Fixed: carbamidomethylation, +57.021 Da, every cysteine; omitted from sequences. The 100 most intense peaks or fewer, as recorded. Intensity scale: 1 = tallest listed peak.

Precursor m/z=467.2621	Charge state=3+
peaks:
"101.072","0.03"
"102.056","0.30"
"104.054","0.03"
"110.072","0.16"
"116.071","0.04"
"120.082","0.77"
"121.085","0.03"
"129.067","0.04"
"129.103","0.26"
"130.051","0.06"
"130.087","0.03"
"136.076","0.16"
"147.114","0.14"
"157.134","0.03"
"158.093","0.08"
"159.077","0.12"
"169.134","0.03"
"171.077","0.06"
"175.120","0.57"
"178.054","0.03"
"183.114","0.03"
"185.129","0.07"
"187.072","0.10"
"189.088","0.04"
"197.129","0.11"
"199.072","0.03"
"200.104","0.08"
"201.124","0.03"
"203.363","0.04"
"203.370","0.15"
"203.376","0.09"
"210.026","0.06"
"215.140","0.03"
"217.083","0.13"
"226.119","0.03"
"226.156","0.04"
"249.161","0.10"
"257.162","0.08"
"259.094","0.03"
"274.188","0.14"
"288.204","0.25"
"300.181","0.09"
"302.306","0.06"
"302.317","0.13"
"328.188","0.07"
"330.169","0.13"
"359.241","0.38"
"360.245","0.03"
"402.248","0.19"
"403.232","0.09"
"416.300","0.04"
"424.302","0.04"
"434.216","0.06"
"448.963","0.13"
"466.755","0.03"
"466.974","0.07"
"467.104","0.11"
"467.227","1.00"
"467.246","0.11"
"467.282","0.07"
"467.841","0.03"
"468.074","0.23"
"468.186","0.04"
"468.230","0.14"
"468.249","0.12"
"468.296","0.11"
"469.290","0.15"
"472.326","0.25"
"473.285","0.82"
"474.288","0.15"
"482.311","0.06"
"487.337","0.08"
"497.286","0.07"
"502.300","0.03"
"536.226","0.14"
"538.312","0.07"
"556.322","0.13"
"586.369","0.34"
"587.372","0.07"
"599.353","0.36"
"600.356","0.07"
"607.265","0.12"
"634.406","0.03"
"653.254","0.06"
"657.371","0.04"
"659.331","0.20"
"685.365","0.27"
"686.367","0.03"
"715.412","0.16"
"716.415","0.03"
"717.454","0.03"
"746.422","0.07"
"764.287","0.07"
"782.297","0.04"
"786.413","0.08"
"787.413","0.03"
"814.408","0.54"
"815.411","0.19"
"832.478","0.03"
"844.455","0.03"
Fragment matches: y1 +R = 175.12; y2 +V = 274.19; y3 +Q = 402.25; y4 +A = 473.29; y5 +I = 586.37; y6 +E = 715.41; y7 +E = 844.46; b4 = 469.29; b5 +S = 556.32; b6 +E = 685.37; b7 +E = 814.41; y1-NH3 = 158.09; y2-NH3 = 257.16; b5-H2O = 538.31; a6 = 657.37; a7 = 786.41; imm Q = 101.07; imm E = 102.06; y4 iso1 = 474.29; y5 iso1 = 587.37; b6 iso1 = 686.37; y6 iso1 = 716.42; a7 iso1 = 787.41; b7 iso1 = 815.41
Interpretation: LRQASEEIAQVR [high]
Elemental formula: C58H102N20O20 | Monoisotopic mass: 1398.7579 Da | Matched intensity: 35% | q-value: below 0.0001 | Protein's organism: Bos taurus

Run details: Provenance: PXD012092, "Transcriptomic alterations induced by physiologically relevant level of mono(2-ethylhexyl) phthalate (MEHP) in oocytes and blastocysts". The specimen is from Bos taurus. Sample details: material: in vitro matured oocytes (pool of 200). The proteins had been digested by trypsin. Instrument used: Q Exactive.